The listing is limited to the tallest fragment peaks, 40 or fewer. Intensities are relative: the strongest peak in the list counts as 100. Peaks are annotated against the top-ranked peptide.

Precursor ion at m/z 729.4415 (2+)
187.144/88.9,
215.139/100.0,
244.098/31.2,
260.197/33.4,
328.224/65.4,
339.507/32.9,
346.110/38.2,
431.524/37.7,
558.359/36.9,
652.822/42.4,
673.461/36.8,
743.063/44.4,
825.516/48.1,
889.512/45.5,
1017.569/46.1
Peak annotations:
- y2 +IK, 260.197
- y5 +NAI, 558.359
- y8 +M(+15.99)IA, 889.512
- y9 +Q, 1017.569
- b2 +TI, 215.139
- b3 +L, 328.224
- y8-CH4SO, 825.516
- a2, 187.144
Shortlist:
- TILLQM(+15.99)IANAIIK (99%)
Modifications: oxidation on M6 | Chemical formula: C66H120N16O18S | Error: -0.2 ppm | From protein: Transcription termination factor Rho (rho, Q8KFQ8) | Protein positions: 196-208 | Taxon: Chlorobaculum tepidum | Precursor neutral mass: 1456.868 Da

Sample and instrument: This sample is of Chlorobaculum tepidum TLS origin. Experimental condition: material: extracellular sulfur globules; time: 40 hours post incubation. Proteins were proteolysed with trypsin. Acquired with HCD fragmentation.